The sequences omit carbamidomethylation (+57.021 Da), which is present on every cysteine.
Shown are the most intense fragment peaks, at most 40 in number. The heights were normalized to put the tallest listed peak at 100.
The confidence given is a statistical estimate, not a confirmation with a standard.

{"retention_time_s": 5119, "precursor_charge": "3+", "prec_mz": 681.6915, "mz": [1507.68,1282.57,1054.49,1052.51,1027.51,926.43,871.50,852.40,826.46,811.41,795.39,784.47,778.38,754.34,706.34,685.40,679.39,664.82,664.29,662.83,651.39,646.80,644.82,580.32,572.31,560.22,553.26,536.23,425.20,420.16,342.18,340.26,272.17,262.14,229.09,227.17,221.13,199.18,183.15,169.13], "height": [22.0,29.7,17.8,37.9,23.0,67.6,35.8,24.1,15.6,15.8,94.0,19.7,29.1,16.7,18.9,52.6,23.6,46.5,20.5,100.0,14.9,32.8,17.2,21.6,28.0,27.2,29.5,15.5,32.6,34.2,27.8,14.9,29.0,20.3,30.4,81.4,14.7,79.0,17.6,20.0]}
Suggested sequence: LILPVGPAGGNQMLEQYDK
Assignment confidence: 99%
Other candidates: -
PTMs: none | Elemental formula: C91H147N23O28S | Monoisotopic mass: 2042.0507 Da | Matched intensity: 46% | Bonds covered: 10 of 18 | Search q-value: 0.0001 | From protein: Protein-L-isoaspartate(D-aspartate) O-methyltransferase (PCMT1, P22061) | Position in protein: 179-197 | Measured neutral mass: 2042.053 Da | Stretches of unproven order: P4-V5, G6-A8, G9-N11, L14-E15, D18-K19
Explained peaks: a2+ 199.18 | b2+ 227.17 | int. GGN 229.09 | y2+ 262.14 | b3+ 340.26 | y3+ 425.20 | y4-NH3+ 536.23 | y4+ 553.26 | y5-H2O+ 664.29 | y14++ 754.34 | y6+ 795.39 | y16++ 852.40 | y7+ 926.43 | y8+ 1054.49 | y11+ 1282.57 | y14+ 1507.68

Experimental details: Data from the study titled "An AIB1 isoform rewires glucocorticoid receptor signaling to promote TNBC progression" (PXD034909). The material is from Homo sapiens. Recorded for this sample: strain: HEK-293T; material: cells; genotype: transient overexpression of murine AIB1 exon 5 skipped isoform (AIB1∆5); time: 24 h after transfection; treatment: pull-down with anti-AIB1 antibody; extract: AIB1 immunoprecipitate. The digestion used trypsin. Run on Orbitrap Fusion Lumos, fragmented with HCD.